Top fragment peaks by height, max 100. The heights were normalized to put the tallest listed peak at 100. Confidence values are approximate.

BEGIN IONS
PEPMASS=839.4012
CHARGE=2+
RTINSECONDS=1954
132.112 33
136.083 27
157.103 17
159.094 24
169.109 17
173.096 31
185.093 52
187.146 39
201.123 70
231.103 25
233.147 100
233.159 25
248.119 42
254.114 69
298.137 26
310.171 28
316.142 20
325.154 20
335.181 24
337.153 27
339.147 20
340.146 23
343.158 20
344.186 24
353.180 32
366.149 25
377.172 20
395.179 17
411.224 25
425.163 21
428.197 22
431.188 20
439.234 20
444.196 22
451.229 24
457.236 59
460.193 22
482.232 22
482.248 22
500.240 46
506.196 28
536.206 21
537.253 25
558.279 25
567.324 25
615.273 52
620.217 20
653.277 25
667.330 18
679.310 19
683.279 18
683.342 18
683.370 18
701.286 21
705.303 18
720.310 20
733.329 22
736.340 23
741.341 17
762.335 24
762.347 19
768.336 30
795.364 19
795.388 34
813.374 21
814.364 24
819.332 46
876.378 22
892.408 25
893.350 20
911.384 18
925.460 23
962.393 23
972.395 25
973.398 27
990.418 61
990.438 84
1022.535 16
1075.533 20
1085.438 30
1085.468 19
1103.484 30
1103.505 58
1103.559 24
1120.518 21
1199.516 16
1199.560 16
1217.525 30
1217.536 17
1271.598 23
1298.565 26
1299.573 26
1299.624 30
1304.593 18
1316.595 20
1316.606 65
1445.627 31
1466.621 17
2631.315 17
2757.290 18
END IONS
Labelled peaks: 233.147 [y2 +TI], 185.093 [b2 +SP], 500.240 [b5 +SVE], 615.273 [b6 +D], 762.335 [b7 +F], 876.378 [b9 +GG], 990.418 [b10 +N], 1103.505 [b11 +I], 1217.536 [b12 +N], 1316.606 [b13 +V], 1445.627 [b14 +E], 344.186 [y3-18], 558.279 [y5-17], 254.114 [b3-18], 353.180 [b4-18], 482.232 [b5-18], 972.395 [b10-18], 973.398 [b10-17], 1199.516 [b12-18], 1299.573 [b13-17]
What it could be:
* SPSVEDFGGNINVETI (prob. 99%)
Elemental formula: C72H112N18O28
Precursor mass error: -0.9 ppm
Intensity explained: 29%
Bonds covered: 10 of 15
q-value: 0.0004
Source protein: Dolichyl-diphosphooligosaccharide--protein glycosyltransferase 48 kDa subunit (DDOST, P39656)
Order taken from the database: S1-P2, S3-E5, T15-I16

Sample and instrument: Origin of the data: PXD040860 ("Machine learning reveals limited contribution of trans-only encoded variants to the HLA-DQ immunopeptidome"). In terms of species, the sample is from Homo sapiens. Enzyme field: none; sample not digested. Instrument | TripleTOF 5600.